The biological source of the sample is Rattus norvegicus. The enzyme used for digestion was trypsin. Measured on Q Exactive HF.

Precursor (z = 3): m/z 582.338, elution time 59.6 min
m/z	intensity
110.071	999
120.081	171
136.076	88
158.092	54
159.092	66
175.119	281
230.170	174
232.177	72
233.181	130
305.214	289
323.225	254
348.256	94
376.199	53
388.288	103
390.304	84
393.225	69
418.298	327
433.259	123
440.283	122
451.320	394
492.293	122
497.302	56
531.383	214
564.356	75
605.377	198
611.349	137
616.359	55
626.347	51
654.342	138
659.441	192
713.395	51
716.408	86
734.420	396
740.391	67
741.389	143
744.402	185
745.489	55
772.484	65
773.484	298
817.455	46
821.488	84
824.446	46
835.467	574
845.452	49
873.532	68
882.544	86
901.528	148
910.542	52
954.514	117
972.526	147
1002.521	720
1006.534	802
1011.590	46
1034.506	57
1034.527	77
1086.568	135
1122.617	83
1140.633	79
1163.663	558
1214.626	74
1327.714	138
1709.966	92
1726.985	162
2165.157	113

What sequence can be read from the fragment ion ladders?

The precursor at m/z 582.338, charge 3+, has a neutral mass of 1743.992 Da.

The y-ion series, read from the C-terminus, with a start of 19.018 (water plus a proton):
y1 175.119: +156.101 = R
y3 393.225: +218.106 = maybe A + F; order not shown
y4 492.293: +99.068 = V
y5 605.377: +113.084 = L/I
y6 734.420: +129.043 = E
y7 835.467: +101.047 = T
y8 972.526: +137.059 = H
y9 1086.568: +114.042 = N
y10 1214.626: +128.058 = Q
y11 1327.714: +113.088 = L/I
Spacing between the final y ion and MH+: 417.29 = L/I with the terminal +304.21

b series, N-terminal residue first, counted from a proton (1.007):
b1 418.298: +417.291 = L/I with the terminal +304.21
b2 531.383: +113.085 = L/I
b3 659.441: +128.058 = Q
b4 773.484: +114.043 = N
b5 910.542: +137.058 = H
b6 1011.590: +101.048 = T
b7 1140.633: +129.043 = E

Reading, N- to C-terminus: (+304.21)-LLQNHTELV(218.106 Da)R (unresolved stretches are given as masses). L is written for L/I.

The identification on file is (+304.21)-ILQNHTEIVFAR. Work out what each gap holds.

FA accounts for the 218.106 gap (calc. 218.106).
Whole peptide: calculated 1743.996 Da, measured 1743.992.

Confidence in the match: 0.99
Marked peaks: 110.07 = imm H, 835.47 = y_7, 734.42 = y_6, 418.30 = b_1, 773.48 = b_4, 305.21 = cleaved tag, 175.12 = y_1, 531.38 = b_2, 605.38 = y_5, 659.44 = b_3, 120.08 = imm F, 972.53 = y_8, 1327.71 = y_11, 1086.57 = y_9, 492.29 = y_4, 954.51 = y_8-H2O, 716.41 = y_6-H2O, 882.54 = a_5, 390.30 = a_1, 1122.62 = b_7-H2O, 1140.63 = b_7, 1214.63 = y_10, 393.23 = y_3, 745.49 = a_4, 158.09 = y_1-NH3, 376.20 = y_3-NH3, 910.54 = b_5, 817.46 = y_7-H2O, 1011.59 = b_6